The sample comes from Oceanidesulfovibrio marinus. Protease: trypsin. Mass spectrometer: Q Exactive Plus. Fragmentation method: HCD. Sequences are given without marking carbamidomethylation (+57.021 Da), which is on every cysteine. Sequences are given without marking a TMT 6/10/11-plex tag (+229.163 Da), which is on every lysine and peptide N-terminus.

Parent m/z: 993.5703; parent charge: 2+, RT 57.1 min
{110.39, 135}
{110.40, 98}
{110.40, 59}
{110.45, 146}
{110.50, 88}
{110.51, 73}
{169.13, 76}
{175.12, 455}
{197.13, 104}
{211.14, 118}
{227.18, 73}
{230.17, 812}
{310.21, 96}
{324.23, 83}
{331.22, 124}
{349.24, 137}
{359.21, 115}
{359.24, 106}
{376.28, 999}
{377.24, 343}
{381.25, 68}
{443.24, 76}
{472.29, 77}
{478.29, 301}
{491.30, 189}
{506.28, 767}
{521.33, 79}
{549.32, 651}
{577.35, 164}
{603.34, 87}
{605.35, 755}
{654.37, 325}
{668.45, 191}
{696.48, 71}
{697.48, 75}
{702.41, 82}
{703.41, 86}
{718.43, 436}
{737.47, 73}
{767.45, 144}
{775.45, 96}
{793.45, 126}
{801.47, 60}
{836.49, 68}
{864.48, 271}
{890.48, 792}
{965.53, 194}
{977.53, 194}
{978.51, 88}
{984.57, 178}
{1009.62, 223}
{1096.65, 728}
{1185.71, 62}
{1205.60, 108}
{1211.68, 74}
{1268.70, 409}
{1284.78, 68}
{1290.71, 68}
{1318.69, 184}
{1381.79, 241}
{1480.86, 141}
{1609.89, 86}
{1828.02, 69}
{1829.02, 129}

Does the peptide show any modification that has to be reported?
No, none to report.

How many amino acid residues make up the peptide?
Its length is 16 residues.

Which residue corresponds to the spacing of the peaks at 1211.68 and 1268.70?
It works out to 57.02, which fits glycine (G) (residue mass 57.02).

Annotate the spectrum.
- 175.12: y1 +R
- 359.24: y3 +AL
- 668.45: y6 +PVI
- 1009.62: y9 +PML
- 1096.65: y10 +S
- 1211.68: y11 +D
- 1268.70: y12 +G
- 1381.79: y13 +I
- 1480.86: y14 +V
- 1609.89: y15 +E
- 377.24: b1 +F
- 506.28: b2 +E
- 605.35: b3 +V
- 718.43: b4 +I
- 775.45: b5 +G
- 890.48: b6 +D
- 1205.60: b9 +SPM
- 1318.69: b10 +L
- 349.24: a1
- 478.29: a2
- 577.35: a3
- 984.57: precursor-H2O++
- 169.13: internal PV-CO
- 197.13: internal PV
- 211.14: internal LP
- 310.21: internal LPV
- 381.25: internal PVIA
- 230.17: whole tag

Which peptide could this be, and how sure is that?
{"FEVIGDSPMLPVIALR": 0.99}
Likely interfering peptide: ELMVVGTTLDVLPLVR (2+), giving b2 472.29, b3 603.34, y6 696.48, b4 702.41, b5 801.47